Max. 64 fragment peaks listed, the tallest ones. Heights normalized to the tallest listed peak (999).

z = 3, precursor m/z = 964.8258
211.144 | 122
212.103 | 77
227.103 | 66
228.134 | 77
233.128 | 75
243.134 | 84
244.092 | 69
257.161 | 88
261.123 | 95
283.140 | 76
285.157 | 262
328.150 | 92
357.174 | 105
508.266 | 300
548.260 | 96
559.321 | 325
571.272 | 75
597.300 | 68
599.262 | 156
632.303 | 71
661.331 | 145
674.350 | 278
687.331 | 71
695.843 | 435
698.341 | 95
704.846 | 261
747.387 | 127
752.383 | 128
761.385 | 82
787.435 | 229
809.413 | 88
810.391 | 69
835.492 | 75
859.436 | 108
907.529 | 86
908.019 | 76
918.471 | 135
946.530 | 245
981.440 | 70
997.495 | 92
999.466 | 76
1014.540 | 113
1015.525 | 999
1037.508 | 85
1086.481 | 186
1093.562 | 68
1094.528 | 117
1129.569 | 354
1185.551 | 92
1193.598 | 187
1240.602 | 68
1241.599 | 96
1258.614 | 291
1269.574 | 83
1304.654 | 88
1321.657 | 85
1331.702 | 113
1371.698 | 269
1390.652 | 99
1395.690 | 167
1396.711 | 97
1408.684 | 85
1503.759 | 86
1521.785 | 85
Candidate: LGNPDEFAHLVQSIIENPMLN(+0.98)GEVVR (99%)
Chemical formula: C127H202N34O41S | Theoretical neutral mass: 2891.4487 Da | Precursor mass error: +2.4 ppm | Share of listed intensity explained: 65% | Bonds covered: 14 of 25 | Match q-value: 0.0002 | Taxon: Psylliodes chrysocephalus | Observed mass: 2891.456 Da | Residues the ladder does not order: L1-N3, P4-H9, G22-R26
Peak assignments: 212.103 (int NP) | 228.134 (int VQ) | 243.134 (int IE) | 244.092 (int EN) | 257.161 (a3) | 285.157 (b3) | 508.266 (y9++) | 559.321 (y5) | 597.300 (b11++) | 661.331 (b12++) | 674.350 (y6) | 695.843 (b13-H2O++) | 704.846 (b13++) | 752.383 (b14-H2O++) | 761.385 (b14++) | 787.435 (y7) | 809.413 (b15-NH3++) | 918.471 (y8) | 981.440 (b9) | 1015.525 (y9) | 1094.528 (b10) | 1129.569 (y10) | 1193.598 (b11) | 1240.602 (y11-H2O) | 1241.599 (y11-NH3) | 1258.614 (y11) | 1304.654 (y23++) | 1321.657 (b12) | 1371.698 (y12) | 1408.684 (b13) | 1503.759 (b14-H2O) | 1521.785 (b14)

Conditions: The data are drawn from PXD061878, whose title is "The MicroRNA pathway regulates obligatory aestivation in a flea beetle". Sample source (organism): Psylliodes chrysocephalus. Sample details: material: whole body, adult females (pool of 4). Cleavage enzyme: trypsin. Mass spectrometer Q Exactive, fragmentation HCD.